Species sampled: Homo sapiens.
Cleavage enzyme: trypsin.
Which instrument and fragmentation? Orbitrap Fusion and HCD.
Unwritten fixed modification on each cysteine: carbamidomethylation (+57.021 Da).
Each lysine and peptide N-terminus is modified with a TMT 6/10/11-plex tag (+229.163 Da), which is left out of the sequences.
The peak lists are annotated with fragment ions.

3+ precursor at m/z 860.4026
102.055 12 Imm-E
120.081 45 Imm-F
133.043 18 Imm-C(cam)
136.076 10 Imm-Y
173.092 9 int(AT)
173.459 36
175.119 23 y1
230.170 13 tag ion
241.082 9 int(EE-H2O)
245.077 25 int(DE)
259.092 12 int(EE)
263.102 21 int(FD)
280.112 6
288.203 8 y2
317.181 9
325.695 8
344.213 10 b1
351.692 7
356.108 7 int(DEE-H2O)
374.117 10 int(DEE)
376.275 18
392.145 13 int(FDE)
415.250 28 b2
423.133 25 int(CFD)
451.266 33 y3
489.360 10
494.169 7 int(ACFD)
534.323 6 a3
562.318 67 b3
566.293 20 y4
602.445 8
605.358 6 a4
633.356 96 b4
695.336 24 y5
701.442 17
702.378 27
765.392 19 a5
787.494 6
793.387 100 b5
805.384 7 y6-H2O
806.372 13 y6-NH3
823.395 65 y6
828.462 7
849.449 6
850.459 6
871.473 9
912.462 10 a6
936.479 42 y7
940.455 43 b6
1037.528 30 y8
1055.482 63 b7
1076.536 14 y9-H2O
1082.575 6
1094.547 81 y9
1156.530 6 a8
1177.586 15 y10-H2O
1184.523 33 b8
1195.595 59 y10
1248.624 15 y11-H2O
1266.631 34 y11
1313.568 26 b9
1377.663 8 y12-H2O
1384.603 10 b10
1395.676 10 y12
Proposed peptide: NAFACFDEEATGTIQEDYLR
Reliability: 99%
Molecular formula: C109[13C]4H168N27[15N]O39S | Mass error: +0.4 ppm | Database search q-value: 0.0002 | Observed mass: 2578.186 Da